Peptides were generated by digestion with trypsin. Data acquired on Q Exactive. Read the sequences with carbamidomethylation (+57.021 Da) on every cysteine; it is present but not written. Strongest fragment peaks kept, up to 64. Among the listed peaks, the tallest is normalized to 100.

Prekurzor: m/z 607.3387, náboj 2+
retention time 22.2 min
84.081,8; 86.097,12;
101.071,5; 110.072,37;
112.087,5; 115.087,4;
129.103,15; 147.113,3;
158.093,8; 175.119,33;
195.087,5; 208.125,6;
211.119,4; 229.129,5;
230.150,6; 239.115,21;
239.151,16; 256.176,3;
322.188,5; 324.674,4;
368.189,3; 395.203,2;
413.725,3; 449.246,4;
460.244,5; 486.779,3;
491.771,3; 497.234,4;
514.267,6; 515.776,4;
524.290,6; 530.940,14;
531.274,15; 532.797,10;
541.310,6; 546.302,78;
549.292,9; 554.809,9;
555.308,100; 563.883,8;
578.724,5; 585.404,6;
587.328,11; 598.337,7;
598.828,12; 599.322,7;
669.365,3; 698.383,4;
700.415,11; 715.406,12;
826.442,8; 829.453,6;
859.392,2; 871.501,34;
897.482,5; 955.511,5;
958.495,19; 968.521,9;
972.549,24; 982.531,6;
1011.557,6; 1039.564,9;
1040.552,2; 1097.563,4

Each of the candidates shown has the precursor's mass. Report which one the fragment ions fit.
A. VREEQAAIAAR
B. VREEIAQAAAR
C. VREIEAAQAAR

The answer is VREEIAQAAAR, option B. Matching the b and y ions to the spectrum gives 10 for A, 14 for B and 10 for C.

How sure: confident
Peaks accounted for: y1 = 175.119 | y9 = 958.495 | b2-NH3 = 239.151 | p-NH3(2+) = 598.828 | Imm-L/I = 86.097 | y7 = 700.415 | y6 = 587.328 | b10 = 1039.564 | y10-NH3(2+) = 549.292 | b9 = 968.521 | y1-NH3 = 158.093 | b7 = 826.442 | p-H2O(2+) = 598.337 | y8 = 829.453 | b4 = 514.267 | a10 = 1011.557 | b8 = 897.482 | y2-NH3 = 229.129 | Imm-R-NH3 = 112.087 | Imm-Q = 101.071 | b8(2+) = 449.246 | b4-NH3 = 497.234 | b6 = 698.383 | y10-NH3 = 1097.563 | b3-NH3 = 368.189 | b2 = 256.176 | b7(2+) = 413.725